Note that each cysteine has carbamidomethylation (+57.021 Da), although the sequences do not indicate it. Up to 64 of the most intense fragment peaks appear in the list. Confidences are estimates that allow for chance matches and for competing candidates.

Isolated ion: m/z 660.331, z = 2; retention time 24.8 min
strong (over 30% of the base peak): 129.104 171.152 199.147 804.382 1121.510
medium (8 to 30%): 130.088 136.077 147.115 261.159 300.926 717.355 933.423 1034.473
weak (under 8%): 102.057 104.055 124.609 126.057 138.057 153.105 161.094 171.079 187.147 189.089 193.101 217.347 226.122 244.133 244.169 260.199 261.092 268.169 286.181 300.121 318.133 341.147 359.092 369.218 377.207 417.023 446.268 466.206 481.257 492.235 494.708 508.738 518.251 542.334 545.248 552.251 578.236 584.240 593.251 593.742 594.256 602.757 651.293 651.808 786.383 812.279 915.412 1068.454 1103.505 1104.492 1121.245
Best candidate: VVSTESPQDTEK - 99%
Modifications: none | Intensity explained: 73% | Bond coverage: 8 of 11 | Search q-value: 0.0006 | Source protein: Cell division protein FtsX (ftsX, A0AAW9JT47) | Neutral mass: 1318.647 Da | Specificity: one end was not made by the enzyme
Labelled peaks: immonium E at 102.057, y1-H2O at 129.104, y1-NH3 at 130.088, y1 at 147.115, internal ST-CO at 161.094, internal ST-H2O at 171.079, a2 at 171.152, internal ST at 189.089, b2 at 199.147, internal PQ at 226.122, b3-H2O at 268.169, b3 at 286.181, internal STE-H2O at 300.121, internal STE at 318.133, internal PQD at 341.147, b4-H2O at 369.218, y3 at 377.207, y4 at 492.235, y9-H2O^2 at 508.738, y10-H2O^2 at 552.251, precursor-NH3^2 at 651.808, y6 at 717.355, y7-H2O at 786.383, y7 at 804.382, y8-H2O at 915.412, y8 at 933.423, y9 at 1034.473, y10-H2O at 1103.505, y10-NH3 at 1104.492, y10 at 1121.510

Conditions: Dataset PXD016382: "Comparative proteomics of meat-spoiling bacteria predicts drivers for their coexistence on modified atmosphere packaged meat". Sample conditions: material: bacterial cells; medium: meat simulation medium; time: exponential growth phase. Protease: trypsin. The instrument was Q Exactive HF-X, and the fragmentation method was HCD.